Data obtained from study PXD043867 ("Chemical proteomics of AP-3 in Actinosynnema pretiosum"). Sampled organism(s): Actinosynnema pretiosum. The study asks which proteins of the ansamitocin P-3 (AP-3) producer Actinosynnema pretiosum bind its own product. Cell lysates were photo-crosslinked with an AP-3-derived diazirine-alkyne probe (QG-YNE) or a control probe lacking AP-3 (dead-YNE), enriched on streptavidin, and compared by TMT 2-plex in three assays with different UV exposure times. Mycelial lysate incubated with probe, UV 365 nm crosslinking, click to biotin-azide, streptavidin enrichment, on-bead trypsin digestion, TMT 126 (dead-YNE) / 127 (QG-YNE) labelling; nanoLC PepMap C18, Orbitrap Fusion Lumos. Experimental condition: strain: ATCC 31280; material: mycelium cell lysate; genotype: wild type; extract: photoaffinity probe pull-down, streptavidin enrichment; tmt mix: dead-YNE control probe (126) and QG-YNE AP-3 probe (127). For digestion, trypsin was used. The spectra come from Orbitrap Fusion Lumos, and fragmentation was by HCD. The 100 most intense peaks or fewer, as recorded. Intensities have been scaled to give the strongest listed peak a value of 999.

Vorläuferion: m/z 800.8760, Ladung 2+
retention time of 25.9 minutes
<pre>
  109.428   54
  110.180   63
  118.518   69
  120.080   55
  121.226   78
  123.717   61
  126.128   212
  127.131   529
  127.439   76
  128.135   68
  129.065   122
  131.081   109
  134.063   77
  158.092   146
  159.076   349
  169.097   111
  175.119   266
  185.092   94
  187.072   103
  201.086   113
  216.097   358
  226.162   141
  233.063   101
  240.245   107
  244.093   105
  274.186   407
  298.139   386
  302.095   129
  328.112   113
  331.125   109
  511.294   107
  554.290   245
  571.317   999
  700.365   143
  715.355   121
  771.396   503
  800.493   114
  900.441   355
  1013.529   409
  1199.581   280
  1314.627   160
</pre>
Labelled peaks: 129.065 internal AG; 131.081 a(2); 158.092 y(1)-NH3; 159.076 b(2); 169.097 internal PA; 175.119 y(1); 187.072 internal AD; 201.086 internal EA; 216.097 b(3); 244.093 internal GAD; 274.186 y(2); 298.139 internal AEP; 302.095 internal DGE; 554.290 y(5)-NH3; 571.317 y(5); 700.365 y(6); 771.396 y(7); 900.441 y(8); 1013.529 y(9); 1199.581 y(11)
Proposed sequence: SAGADGELEAEPAEVR - 0.99
PTMs: none
Calculated mass: 1599.7376 Da
Precursor error: -0.1 ppm
Explained intensity: 69%
Cleavages seen: 10 of 15
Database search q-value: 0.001
Protein: Transcription-repair-coupling factor (mfd, A0AA45LC66)
Protein's organism: Actinosynnema pretiosum
Neutral mass: 1599.737 Da